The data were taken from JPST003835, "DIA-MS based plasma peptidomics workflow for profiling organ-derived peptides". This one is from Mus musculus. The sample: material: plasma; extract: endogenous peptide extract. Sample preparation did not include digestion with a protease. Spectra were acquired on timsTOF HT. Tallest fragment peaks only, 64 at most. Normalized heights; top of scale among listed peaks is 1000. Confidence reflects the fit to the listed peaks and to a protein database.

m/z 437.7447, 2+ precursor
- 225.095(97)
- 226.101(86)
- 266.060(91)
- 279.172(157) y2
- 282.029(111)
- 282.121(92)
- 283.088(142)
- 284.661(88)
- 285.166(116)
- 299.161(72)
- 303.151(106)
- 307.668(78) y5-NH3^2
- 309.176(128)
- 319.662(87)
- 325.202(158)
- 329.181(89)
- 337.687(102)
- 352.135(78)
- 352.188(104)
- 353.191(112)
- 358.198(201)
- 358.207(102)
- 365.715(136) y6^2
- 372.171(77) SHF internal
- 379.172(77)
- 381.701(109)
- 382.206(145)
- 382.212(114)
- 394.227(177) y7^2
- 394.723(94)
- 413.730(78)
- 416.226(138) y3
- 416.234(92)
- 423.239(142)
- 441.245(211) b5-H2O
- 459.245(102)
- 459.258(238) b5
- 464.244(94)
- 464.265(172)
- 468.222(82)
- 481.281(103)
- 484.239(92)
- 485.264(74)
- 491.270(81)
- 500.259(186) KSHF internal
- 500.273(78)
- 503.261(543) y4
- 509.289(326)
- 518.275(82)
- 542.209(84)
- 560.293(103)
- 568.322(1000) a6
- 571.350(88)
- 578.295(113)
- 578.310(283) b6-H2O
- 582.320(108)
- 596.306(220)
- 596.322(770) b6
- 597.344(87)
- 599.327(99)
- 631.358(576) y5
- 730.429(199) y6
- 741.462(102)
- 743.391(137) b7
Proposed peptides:
- SGVKSHFL | near certain
Formula: C40H63N11O11
Error: +4.6 ppm
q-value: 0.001
Source protein: Ribosomal RNA processing protein 1 homolog A (Rrp1, P56183)
Location: 163-170
Order not shown by the fragments: none